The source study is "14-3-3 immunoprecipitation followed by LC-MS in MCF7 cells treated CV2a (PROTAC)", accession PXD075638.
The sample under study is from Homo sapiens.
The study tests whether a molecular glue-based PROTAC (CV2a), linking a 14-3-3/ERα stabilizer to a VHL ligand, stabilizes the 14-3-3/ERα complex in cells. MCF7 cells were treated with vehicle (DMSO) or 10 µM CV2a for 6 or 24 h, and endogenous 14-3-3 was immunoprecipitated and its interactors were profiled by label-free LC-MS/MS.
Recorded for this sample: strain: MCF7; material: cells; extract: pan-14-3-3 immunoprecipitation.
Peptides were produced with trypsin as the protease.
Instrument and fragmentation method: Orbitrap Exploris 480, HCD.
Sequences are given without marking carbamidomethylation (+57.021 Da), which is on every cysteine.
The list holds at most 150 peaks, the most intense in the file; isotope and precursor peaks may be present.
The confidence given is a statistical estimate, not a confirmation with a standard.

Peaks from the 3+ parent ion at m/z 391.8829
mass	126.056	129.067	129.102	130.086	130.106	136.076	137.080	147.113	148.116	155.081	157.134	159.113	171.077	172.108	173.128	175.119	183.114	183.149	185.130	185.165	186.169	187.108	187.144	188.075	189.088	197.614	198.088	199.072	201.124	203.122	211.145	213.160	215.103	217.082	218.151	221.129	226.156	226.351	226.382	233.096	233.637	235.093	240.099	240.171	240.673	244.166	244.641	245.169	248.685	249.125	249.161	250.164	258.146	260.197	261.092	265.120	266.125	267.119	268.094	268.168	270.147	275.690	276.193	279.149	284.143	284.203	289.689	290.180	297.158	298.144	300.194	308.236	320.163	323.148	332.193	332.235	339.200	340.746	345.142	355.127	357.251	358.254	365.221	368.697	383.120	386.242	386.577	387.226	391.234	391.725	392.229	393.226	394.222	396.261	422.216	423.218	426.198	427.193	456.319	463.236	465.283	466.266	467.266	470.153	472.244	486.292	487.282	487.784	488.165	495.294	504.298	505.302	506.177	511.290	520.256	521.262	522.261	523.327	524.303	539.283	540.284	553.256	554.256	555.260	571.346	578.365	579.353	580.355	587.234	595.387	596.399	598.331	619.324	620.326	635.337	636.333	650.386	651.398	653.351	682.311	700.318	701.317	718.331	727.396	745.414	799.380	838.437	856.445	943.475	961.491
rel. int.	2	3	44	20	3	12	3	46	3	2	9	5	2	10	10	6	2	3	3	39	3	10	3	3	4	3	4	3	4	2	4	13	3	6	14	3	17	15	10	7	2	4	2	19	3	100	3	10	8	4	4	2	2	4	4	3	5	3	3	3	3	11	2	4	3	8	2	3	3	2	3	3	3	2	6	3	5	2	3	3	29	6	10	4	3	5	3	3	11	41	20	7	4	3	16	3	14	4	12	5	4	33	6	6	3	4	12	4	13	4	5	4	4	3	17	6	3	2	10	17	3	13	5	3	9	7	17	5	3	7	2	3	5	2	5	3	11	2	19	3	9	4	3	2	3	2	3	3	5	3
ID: LVSESSDVLPK [confident]
Modified residues: none; Chemical formula: C51H88N12O19; Theoretical neutral mass: 1172.6289 Da; Intensity explained: 34%; Backbone bonds with an ion: 8 of 10; Source protein: Keratin, type II cytoskeletal 8 (KRT8, P05787); Protein's organism: Homo sapiens
Peak assignments: y1-H2O 129.102 | y1-NH3 130.086 | y1-H2O iso1 130.106 | y1 147.113 | y1 iso1 148.116 | a2 185.165 | a2 iso1 186.169 | b2 213.160 | y2-H2O 226.156 | y2 244.166 | y2 iso1 245.169 | b3 300.194 | y3 357.251 | y3 iso1 358.254 | y4 456.319 | y9-H2O 2+ 472.244 | y5 571.346 | b7-H2O 700.318 | b7-H2O iso1 701.317 | b7 718.331 | y7-H2O 727.396 | y7 745.414 | b8-H2O 799.380 | y8-H2O 856.445 | y9-H2O 943.475 | y9 961.491
Probably mixed in: KKPGLAITFAK (3+), giving y2 218.151 | y3 365.221 | y4 466.266 | y5 579.353 | y6 650.386